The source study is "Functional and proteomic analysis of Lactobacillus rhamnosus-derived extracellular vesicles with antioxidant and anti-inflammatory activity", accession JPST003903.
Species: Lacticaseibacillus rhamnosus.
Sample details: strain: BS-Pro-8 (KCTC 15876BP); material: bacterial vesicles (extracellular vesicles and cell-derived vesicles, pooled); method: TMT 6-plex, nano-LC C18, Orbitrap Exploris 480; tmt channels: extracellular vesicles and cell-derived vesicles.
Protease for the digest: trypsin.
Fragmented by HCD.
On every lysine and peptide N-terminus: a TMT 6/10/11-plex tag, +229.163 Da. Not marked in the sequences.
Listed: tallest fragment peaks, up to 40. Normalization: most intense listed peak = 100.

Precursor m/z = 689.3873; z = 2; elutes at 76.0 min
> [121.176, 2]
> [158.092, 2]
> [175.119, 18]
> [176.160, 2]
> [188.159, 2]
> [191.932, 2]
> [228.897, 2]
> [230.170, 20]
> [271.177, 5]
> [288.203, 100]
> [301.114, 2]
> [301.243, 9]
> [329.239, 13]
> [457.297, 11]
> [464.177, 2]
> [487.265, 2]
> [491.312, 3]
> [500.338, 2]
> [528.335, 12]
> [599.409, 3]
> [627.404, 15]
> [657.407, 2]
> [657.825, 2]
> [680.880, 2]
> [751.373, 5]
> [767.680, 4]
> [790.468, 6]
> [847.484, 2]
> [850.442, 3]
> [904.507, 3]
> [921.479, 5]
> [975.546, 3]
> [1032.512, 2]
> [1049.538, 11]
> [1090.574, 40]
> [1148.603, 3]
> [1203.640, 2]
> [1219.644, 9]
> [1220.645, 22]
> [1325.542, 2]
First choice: VQAVYGGADIR, near certain
Chemical formula: C58[13C]4H101N16[15N]O18 | Monoisotopic mass: 1376.7615 Da | Explained intensity: 83% | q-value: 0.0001 | Neutral mass: 1376.760 Da
Interpreted peaks: 175.12 = y1 | 288.20 = y2 | 751.37 = y7 | 850.44 = y8 | 921.48 = y9 | 1049.54 = y10 | 329.24 = b1 | 457.30 = b2 | 528.34 = b3 | 627.40 = b4 | 790.47 = b5 | 847.48 = b6 | 904.51 = b7 | 975.55 = b8 | 1090.57 = b9 | 158.09 = y1-NH3 | 271.18 = y2-NH3 | 1032.51 = y10-NH3 | 301.24 = a1 | 500.34 = a3 | 599.41 = a4 | 680.88 = prec-NH3++ | 301.11 = int. GGAD | 230.17 = tag ion